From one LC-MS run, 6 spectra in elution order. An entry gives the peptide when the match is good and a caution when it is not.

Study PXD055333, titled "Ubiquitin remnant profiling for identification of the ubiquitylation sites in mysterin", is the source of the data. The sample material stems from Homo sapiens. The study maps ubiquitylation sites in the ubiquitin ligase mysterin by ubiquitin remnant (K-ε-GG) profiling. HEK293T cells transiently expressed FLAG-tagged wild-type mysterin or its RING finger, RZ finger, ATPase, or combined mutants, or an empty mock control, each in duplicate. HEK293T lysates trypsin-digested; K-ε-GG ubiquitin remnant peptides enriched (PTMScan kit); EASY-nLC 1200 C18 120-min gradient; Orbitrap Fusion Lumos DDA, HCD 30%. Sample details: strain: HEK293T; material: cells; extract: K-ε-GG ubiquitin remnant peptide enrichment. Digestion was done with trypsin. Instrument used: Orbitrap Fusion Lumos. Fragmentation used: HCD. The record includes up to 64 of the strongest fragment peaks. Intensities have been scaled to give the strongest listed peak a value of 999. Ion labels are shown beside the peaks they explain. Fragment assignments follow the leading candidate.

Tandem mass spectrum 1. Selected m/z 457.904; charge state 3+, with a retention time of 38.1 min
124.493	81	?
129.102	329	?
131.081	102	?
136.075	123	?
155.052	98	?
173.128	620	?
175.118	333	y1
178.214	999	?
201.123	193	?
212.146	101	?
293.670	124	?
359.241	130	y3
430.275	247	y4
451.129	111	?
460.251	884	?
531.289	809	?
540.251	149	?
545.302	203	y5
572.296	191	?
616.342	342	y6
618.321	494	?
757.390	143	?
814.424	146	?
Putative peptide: QGK(+114.04)QEAADAALR [high, 90%]
Matched intensity: 18%; From protein: Double-stranded RNA-specific adenosine deaminase (ADAR, P55265); Taxon: Homo sapiens

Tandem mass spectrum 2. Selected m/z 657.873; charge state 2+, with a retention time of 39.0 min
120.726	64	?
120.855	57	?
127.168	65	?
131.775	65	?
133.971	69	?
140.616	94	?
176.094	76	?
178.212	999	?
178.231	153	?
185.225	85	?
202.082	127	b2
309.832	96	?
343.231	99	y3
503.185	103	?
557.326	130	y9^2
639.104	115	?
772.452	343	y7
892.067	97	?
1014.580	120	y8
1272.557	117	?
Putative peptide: SNVK(+114.04)IQSTPVK [high, 90%]
Matched intensity: 27%; From protein: Ras-related protein Rab-1A (RAB1A, P62820); Taxon: Homo sapiens

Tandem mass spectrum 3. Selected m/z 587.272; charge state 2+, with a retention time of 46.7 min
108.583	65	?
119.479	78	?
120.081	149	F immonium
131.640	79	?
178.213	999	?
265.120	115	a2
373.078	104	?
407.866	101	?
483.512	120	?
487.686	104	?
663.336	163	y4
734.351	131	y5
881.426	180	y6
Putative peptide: EYFADMK(+114.04)R [high, 90%]
Matched intensity: 31%; From protein: DNA topoisomerase 2-alpha (TOP2A, P11388); Taxon: Homo sapiens

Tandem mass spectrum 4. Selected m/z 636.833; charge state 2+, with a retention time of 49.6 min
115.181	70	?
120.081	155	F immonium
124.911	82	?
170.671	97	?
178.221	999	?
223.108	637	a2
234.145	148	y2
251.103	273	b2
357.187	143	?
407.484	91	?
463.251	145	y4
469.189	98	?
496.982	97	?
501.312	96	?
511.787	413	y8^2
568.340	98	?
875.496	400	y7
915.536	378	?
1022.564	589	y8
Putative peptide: SYFGK(+114.04)LTQSK [high, 90%]
Matched intensity: 55%; From protein: Insulin receptor substrate 4 (IRS4, O14654); Taxon: Homo sapiens

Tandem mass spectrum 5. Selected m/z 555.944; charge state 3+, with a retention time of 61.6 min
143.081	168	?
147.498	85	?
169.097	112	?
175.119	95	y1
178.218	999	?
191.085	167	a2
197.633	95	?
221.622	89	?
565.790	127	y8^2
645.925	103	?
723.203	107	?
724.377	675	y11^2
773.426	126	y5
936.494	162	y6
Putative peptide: SMGFIGHYLDQK(+114.04)R [high, 90%]
Matched intensity: 43%; From protein: ATP-citrate synthase (ACLY, P53396); Taxon: Homo sapiens

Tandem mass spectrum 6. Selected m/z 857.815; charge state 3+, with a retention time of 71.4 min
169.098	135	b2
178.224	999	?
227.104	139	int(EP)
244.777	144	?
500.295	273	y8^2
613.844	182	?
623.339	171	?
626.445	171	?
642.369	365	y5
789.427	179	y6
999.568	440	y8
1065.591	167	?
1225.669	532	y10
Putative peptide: APIPQKQEILVEPEPLFGAPK(+114.04)R [low, 60%]; or other [low, 40%]